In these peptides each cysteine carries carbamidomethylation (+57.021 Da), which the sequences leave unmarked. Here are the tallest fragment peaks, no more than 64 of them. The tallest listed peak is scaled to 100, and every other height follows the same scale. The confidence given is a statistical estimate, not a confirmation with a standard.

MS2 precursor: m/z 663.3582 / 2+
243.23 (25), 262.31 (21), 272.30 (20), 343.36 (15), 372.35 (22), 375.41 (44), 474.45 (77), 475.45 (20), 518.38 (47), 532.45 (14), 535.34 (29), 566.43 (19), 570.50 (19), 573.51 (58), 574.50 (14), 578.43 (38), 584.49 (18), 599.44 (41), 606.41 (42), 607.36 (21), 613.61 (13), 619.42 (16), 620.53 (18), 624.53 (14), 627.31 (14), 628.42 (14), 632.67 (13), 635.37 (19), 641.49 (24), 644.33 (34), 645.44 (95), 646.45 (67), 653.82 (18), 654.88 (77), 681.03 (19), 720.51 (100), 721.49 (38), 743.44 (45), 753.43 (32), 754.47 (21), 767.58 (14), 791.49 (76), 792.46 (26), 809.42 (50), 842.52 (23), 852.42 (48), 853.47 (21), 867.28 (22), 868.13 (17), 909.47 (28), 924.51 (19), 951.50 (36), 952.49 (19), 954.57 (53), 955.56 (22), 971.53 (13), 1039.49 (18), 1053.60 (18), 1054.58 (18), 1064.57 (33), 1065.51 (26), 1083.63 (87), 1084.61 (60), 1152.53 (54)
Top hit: LEEYAFVVLSR [99%]
Formula: C62H96N14O18
Calculated monoisotopic mass: 1324.7027 Da
Precursor mass error: -0.6 ppm
Explained intensity: 50%
Source protein: CBM20 domain-containing protein (CHLRE_17g719900v5, A0A2K3CQ83)
Protein positions: 552-562
Species: Chlamydomonas reinhardtii
Measured neutral mass: 1324.702 Da
Order not shown by the fragments: L1-E2, S10-R11
Annotation: 243.23 is b(2), 262.31 is y(2), 372.35 is b(3), 375.41 is y(3), 474.45 is y(4), 475.45 is y(4) 13C, 535.34 is b(4), 573.51 is y(5), 574.50 is y(5) 13C, 606.41 is b(5), 607.36 is b(5) 13C, 720.51 is y(6), 721.49 is y(6) 13C, 753.43 is b(6), 791.49 is y(7), 792.46 is y(7) 13C, 852.42 is b(7), 853.47 is b(7) 13C, 951.50 is b(8), 952.49 is b(8) 13C, 954.57 is y(8), 955.56 is y(8) 13C, 1064.57 is b(9), 1065.51 is b(9) 13C, 1083.63 is y(9), 1084.61 is y(9) 13C

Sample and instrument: The sample was prepared from Chlamydomonas reinhardtii. Co-fractionation mass spectrometry (CF-MS) of Chlamydomonas reinhardtii native protein extracts, used to find conserved plant protein complexes. Whole-organism extract of strain UTEX 90 was separated by size exclusion and by ion exchange chromatography. An attempted nuclear extract of the cell-wall-less strain UTEX 2337 was separated by size exclusion. Each fraction was analysed by LC-MS/MS. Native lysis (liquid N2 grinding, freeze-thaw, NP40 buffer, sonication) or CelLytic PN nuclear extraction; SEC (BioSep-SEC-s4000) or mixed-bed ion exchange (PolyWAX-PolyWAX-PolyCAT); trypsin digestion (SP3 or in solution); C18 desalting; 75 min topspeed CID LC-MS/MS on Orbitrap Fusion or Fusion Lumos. Sample conditions: run type: fraction series; material: whole cells; fraction: 50. Protein digestion was performed with trypsin. These are CID spectra. Low-resolution MS/MS; allow 0.5 m/z on fragment masses.